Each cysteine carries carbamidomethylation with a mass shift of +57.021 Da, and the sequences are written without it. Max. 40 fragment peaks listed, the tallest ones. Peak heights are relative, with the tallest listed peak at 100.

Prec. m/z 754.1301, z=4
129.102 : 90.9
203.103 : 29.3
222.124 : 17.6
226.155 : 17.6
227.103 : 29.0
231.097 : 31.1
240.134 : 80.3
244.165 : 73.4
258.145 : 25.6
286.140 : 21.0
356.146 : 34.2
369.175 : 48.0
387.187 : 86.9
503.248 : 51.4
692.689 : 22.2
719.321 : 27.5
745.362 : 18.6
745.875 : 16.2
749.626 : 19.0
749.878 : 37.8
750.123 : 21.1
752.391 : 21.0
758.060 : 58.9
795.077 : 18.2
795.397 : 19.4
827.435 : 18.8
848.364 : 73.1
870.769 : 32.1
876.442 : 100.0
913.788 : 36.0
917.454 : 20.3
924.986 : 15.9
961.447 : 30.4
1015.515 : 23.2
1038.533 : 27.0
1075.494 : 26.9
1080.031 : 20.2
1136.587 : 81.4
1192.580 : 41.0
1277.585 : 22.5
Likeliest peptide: EKEPEEPVNNGHDAEVERKEEKPVPK
Estimated confidence: 60%
Observed mass: 3012.491 Da
Peak labels:
y2	244.165
y14²⁺	827.435
y18²⁺	1038.533
y18³⁺	692.689
y20²⁺	1136.587
y20³⁺	758.060
y23³⁺	876.442
b2	258.145
b3	387.187
y1-H2O	129.102
y2-H2O	226.155
b2-H2O	240.134
b3-H2O	369.175
parent-H2O⁴⁺	749.626
parent-NH3⁴⁺	749.878
int. EP	227.103
int. EPE	356.146
parent-NH3⁴⁺ isotope	750.123

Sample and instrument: This one is from Trichoplusia ni. The sample: strain: High Five cells; material: purified recombinant human UBR4/KCMF1/CALM1 complex with copurified insect proteins; extract: HisTrap affinity and size-exclusion purification. Enzymatic digestion was performed using trypsin. Mass spectrometer Orbitrap Exploris 480, fragmentation HCD.